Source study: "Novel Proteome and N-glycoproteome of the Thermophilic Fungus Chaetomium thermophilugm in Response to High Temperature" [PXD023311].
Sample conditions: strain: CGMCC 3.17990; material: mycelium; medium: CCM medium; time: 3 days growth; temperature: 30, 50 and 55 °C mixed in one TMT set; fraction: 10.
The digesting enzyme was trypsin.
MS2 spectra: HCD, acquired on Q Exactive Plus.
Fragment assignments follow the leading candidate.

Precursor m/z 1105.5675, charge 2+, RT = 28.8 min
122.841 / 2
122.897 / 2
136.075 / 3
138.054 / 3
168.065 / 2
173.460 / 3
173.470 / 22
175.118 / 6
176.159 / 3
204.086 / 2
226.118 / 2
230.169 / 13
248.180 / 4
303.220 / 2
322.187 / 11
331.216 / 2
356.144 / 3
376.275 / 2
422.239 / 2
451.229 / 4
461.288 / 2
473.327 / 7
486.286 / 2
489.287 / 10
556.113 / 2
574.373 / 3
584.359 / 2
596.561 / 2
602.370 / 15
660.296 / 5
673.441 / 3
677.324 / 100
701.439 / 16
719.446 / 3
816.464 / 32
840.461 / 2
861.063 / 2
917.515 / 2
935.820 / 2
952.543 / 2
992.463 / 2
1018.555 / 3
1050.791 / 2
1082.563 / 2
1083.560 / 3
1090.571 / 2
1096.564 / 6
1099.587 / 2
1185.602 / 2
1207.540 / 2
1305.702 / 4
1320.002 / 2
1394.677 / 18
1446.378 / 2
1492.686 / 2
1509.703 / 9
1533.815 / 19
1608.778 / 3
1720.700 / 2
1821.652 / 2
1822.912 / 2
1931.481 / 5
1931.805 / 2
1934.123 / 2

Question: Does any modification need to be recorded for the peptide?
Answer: Yes. On the peptide: a TMT 6/10/11-plex tag on the N-terminus and deamidation on N6.

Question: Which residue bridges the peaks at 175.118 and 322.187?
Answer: Spacing 147.069 -> phenylalanine (F), residue mass 147.068.

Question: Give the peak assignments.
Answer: y1 +R (175.118); y2 +F (322.187); y3 +E (451.229); y5 +PE (677.324); y8 +SID (992.463); y12 (1394.677); y13 +N[Deamidated] (1509.703); y14 +V (1608.778); y16 +TL (1822.912); b1 +[TMT6plex]-T (331.216); b3 +GT (489.287); b4 +L (602.370); b5 +V (701.439); b6 +N[Deamidated] (816.464); b7 +T (917.515); b8 +T (1018.555); b11 +SLS (1305.702); b13 +ID (1533.815); y5-NH3 (660.296); y13-NH3 (1492.686); b4-H2O (584.359); a1 (303.220); a3 (461.288); a4 (574.373); a5 (673.441); precursor-H2O^2 (1096.564); int PEE (356.144); intact tag (230.169)

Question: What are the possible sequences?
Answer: [TMT6plex]-TGTLVN[Deamidated]TTSLSIDPEEFR 0.99